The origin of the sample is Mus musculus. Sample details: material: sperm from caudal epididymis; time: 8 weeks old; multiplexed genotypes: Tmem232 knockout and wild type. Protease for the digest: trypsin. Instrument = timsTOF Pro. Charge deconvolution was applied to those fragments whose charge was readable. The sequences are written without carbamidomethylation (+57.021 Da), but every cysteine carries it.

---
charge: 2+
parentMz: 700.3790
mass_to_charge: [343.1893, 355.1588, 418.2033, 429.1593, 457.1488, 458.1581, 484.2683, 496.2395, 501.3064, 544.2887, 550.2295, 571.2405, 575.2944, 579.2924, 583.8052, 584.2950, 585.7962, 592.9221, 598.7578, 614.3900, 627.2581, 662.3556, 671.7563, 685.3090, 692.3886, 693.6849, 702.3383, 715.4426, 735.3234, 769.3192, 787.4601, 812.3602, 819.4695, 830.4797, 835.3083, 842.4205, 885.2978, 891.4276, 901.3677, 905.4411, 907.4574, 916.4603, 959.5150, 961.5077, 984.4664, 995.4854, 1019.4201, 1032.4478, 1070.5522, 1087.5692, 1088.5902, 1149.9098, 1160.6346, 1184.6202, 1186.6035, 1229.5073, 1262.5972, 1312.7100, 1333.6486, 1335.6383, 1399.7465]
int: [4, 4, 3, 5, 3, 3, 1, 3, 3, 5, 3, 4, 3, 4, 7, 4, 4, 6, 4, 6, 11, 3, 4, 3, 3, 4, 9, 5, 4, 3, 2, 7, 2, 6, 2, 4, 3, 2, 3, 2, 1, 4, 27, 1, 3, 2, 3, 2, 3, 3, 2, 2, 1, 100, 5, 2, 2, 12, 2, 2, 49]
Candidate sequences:
1. SKPQEDTLQVVR (confidence 99%)
PTMs: none; Chemical formula: C59H102N18O21; Calculated monoisotopic mass: 1398.7467 Da; Matched intensity: 62%; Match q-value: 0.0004; Source protein: Testis-specific serine/threonine-protein kinase 1 (Tssk1b, Q61241); Location: 326-337; Neutral mass: 1398.743 Da
Ion assignments:
501.3064: y4
614.3900: y5
715.4426: y6
830.4797: y7
959.5150: y8
1087.5692: y9
544.2887: y9++
1184.6202: y10
1312.7100: y11
685.3090: b6
1070.5522: y9-NH3
583.8052: y10-H2O++
584.2950: y10-NH3++
769.3192: b7-NH3
1399.7465: precursor
355.1588: PQE internal